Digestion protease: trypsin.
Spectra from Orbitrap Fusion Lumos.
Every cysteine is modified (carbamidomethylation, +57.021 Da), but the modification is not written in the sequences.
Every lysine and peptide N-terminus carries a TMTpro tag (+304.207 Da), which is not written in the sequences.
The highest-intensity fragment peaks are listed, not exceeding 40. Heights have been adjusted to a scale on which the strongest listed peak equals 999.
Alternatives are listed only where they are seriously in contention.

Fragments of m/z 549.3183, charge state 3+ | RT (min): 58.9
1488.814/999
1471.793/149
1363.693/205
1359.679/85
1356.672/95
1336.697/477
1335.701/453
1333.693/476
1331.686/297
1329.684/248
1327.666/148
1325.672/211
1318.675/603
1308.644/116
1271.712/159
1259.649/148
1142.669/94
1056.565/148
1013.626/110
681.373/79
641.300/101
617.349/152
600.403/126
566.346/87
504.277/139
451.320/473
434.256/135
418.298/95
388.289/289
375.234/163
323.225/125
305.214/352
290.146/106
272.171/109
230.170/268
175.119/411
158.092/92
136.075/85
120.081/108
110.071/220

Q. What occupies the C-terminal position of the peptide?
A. Residue: arginine (R).

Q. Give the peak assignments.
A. {"y1 +R": 175.119, "y3 +IS": 375.234, "y4 +E": 504.277, "b1 +E": 434.256, "b3 +FK": 1013.626, "b4 +E": 1142.669, "b5 +E": 1271.712, "y1-NH3": 158.092, "imm F": 120.081, "cleaved tag": 305.214}

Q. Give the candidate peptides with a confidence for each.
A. EFKEEISR
Posterior probability: 99%

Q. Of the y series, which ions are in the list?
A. y1, y3 and y4.

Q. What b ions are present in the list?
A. b1, b3, b4 and b5.

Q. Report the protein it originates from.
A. Ubiquilin-4 (Ubqln4, Q99NB8), residues 36 to 43.

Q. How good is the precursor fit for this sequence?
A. The computed m/z is 549.3183; the error is therefore -0.1 ppm.